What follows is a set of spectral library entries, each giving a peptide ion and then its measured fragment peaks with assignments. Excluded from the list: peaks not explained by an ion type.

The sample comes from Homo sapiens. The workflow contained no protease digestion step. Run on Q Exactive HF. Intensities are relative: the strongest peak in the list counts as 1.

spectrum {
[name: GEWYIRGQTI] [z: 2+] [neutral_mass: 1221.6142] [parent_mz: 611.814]
{850.481, 1.000} (y7)
{1036.560, 0.703} (y8)
{159.092, 0.593} (immonium W)
{687.417, 0.556} (y6)
{990.482, 0.321} (b8)
{574.333, 0.297} (y5)
{1019.536, 0.244} (y8-NH3)
{373.152, 0.244} (b3)
{233.150, 0.167} (y2)
{1091.529, 0.149} (b9)
{159.077, 0.127} (a2)
{805.403, 0.120} (b6)
{187.072, 0.113} (b2)
{322.156, 0.103} (int(WY-CO))
{962.487, 0.102} (a8)
{132.102, 0.076} (y1)
{833.456, 0.062} (y7-NH3)
{136.076, 0.057} (immonium Y)
{832.471, 0.048} (y7-H2O)
{536.216, 0.045} (b4)
{350.151, 0.045} (int(WY))
{1073.521, 0.041} (b9-H2O)
{670.391, 0.038} (y6-NH3)
{862.424, 0.037} (b7)
{1063.535, 0.037} (a9)
{1222.633, 0.036} (precursor)
{215.140, 0.031} (y2-H2O)
{787.392, 0.030} (b6-H2O)
{669.407, 0.030} (y6-H2O)
{355.141, 0.029} (b3-H2O)
{509.778, 0.028} (y8-H2O++)
{508.221, 0.026} (a4)
{619.338, 0.023} (int(WYIR))
{556.322, 0.023} (y5-H2O)
{1018.551, 0.022} (y8-H2O)
{400.220, 0.022} (y4-H2O)
{557.306, 0.022} (y5-NH3)
}
Confidence in the match: confident

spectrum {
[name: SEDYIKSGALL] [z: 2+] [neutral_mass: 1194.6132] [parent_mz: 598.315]
{979.552, 1.000} (y9)
{951.448, 0.982} (b9)
{189.088, 0.594} (a2)
{332.110, 0.569} (b3)
{217.083, 0.508} (b2)
{701.460, 0.496} (y7)
{588.375, 0.489} (y6)
{1064.534, 0.379} (b10)
{864.524, 0.339} (y8)
{132.102, 0.283} (y1)
{495.175, 0.265} (b4)
{467.180, 0.222} (a4)
{245.187, 0.214} (y2)
{608.259, 0.176} (b5)
{570.364, 0.166} (y6-H2O)
{136.076, 0.127} (immonium Y)
{344.194, 0.125} (int(KSGA))
{329.183, 0.083} (int(SGAL))
{933.438, 0.075} (b9-H2O)
{580.263, 0.071} (a5)
{589.313, 0.068} (precursor-H2O++)
{251.104, 0.064} (int(DY-CO))
{392.184, 0.062} (int(DYI))
{279.099, 0.051} (int(DY))
{216.099, 0.050} (int(SGA))
{1036.533, 0.047} (a10)
{923.453, 0.047} (a9)
{242.187, 0.045} (int(IK))
}
Confidence in the match: confident